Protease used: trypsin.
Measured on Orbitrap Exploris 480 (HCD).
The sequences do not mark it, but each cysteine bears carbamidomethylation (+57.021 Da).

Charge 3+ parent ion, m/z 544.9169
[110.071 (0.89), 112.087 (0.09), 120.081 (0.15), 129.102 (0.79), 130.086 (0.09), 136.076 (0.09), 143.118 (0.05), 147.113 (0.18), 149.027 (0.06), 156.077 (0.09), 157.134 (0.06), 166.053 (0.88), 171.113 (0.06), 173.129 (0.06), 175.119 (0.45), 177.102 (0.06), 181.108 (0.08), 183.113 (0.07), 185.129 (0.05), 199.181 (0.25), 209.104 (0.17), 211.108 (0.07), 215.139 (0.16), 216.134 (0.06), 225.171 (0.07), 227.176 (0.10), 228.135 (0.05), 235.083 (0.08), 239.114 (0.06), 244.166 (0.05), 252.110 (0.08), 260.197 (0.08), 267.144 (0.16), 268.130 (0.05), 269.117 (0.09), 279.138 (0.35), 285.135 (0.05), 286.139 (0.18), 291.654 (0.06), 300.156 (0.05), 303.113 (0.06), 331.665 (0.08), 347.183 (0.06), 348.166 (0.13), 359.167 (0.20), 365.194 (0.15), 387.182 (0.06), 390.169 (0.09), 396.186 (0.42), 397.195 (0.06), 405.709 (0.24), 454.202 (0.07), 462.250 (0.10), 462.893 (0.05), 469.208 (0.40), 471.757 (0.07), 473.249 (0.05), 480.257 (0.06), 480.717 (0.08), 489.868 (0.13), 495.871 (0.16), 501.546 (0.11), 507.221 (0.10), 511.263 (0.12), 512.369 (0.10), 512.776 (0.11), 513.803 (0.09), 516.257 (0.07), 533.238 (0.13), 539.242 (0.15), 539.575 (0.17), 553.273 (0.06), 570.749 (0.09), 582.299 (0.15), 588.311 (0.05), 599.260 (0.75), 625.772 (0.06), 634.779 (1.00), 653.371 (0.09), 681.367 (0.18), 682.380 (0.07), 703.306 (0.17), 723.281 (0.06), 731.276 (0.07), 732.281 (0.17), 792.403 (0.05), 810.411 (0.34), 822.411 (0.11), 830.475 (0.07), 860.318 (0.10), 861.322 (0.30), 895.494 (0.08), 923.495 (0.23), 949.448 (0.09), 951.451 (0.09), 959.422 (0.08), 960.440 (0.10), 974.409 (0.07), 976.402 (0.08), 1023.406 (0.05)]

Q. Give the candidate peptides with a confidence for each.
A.
1. LNHAGFSDEESRDR: 99%

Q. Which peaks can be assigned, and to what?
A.
634.779	y11^2
110.071	H immonium
599.260	y10^2
175.119	y1
396.186	y6^2
469.208	y12^3
359.167	internal-SRD
539.575	parent-NH3^3 iso1
703.306	y12^2
267.144	y4^2
365.194	b3
120.081	F immonium
539.242	parent-NH3^3
348.166	b3-NH3
507.221	y13^3
570.749	y9^2
112.087	R-NH3 immonium
976.402	y8-NH3
331.665	y5^2
211.108	b2-NH3
516.257	y4-NH3
387.182	y6-H2O^2
625.772	y11-H2O^2
347.183	b3-H2O
228.135	b2